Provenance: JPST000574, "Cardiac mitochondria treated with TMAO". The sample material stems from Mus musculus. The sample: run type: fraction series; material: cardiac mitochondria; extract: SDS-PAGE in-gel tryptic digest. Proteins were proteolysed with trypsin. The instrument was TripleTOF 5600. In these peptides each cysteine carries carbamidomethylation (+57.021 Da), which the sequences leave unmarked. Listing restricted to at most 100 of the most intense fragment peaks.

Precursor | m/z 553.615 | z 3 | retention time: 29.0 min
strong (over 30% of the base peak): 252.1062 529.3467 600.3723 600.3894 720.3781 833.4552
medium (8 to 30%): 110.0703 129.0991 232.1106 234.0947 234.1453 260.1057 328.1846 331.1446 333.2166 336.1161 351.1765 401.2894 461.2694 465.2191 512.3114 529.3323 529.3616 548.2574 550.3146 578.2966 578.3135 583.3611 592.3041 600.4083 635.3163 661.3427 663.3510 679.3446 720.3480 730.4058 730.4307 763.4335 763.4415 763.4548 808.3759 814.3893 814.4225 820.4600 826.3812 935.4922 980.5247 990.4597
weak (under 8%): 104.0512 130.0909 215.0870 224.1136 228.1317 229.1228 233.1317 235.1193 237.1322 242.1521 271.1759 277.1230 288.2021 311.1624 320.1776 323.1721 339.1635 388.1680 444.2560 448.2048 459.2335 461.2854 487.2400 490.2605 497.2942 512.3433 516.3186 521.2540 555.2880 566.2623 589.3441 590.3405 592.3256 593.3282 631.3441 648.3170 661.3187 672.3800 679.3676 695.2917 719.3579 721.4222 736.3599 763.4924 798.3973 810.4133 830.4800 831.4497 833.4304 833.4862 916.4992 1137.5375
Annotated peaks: [(720.3781, "y(7)"), (252.1062, "b(3)"), (833.4552, "y(8)"), (663.3510, "y(6)"), (260.1057, "GAM internal"), (826.3812, "b(8)"), (351.1765, "b(4)"), (465.2191, "b(5)"), (578.2966, "b(6)"), (333.2166, "y(3)"), (661.3427, "b(7)-18"), (679.3446, "b(7)"), (110.0703, "immonium H"), (234.0947, "b(3)-18"), (234.1453, "y(2)"), (592.3041, "y(5)"), (550.3146, "a(6)"), (980.5247, "y(9)"), (129.0991, "y(1)-18"), (331.1446, "AMQ internal"), (461.2694, "y(4)"), (808.3759, "b(8)-18"), (444.2560, "y(4)-17"), (388.1680, "GAMQ internal"), (323.1721, "y(6)-18(2+)"), (448.2048, "b(5)-17"), (242.1521, "LGA internal"), (916.4992, "y(9)-64"), (104.0512, "immonium M"), (130.0909, "y(1)-17"), (224.1136, "a(3)"), (798.3973, "a(8)")]
Ranking:
1) GGHVNLTM(+15.99)LGAMQVSK (prob. 0.99)
PTMs: oxidation on M8
Monoisotopic mass: 1657.8280 Da
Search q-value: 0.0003
Protein: Succinyl-CoA:3-ketoacid coenzyme A transferase 1, mitochondrial (Oxct1, Q9D0K2)
Taxon: Mus musculus
Observed mass: 1657.823 Da
Order taken from the database: G1-H3, S15-K16